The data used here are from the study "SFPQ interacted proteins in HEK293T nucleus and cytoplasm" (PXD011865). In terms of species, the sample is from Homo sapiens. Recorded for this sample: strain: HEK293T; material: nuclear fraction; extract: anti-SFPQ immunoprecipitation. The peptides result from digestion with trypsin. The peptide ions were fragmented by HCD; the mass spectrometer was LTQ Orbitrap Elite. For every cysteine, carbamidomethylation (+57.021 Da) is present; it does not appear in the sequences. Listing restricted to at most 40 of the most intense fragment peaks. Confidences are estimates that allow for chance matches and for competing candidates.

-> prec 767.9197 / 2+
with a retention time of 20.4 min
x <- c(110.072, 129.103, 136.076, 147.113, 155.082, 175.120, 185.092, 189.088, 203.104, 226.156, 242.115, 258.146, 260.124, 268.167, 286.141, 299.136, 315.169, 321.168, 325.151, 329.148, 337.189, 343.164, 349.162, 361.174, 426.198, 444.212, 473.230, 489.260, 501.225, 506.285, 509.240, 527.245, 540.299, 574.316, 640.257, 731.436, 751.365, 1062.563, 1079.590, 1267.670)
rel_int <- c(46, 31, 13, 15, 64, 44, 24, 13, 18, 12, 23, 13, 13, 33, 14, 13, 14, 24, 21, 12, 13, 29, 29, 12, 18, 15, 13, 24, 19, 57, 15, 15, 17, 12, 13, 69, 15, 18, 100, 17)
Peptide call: PGLSTPGGHPKPPHR
ID confidence: high
Mods: none; Matched intensity: 64%; Bonds covered: 6 of 14; Taxon: Homo sapiens; Observed mass: 1533.825 Da; Peptide ends: one end was not made by the enzyme; Residues whose order the peaks leave open: P1-G2, S4-T5, P6-H9, P10-K11, P12-H14
Fragment assignments: y1 (175.12), y4 (506.29), y6 (731.44), y10 (1079.59), y10^2 (540.30), y12 (1267.67), b2 (155.08), b3 (268.17), y4-17 (489.26), y10-17 (1062.56), b4-18 (337.19), int(ST) (189.09), int(PK) (226.16), int(GLS) (258.15), int(STP) (286.14), int(STPG) (343.16), int(PGGH) (349.16), int(PGGHPK) (574.32), H immonium (110.07)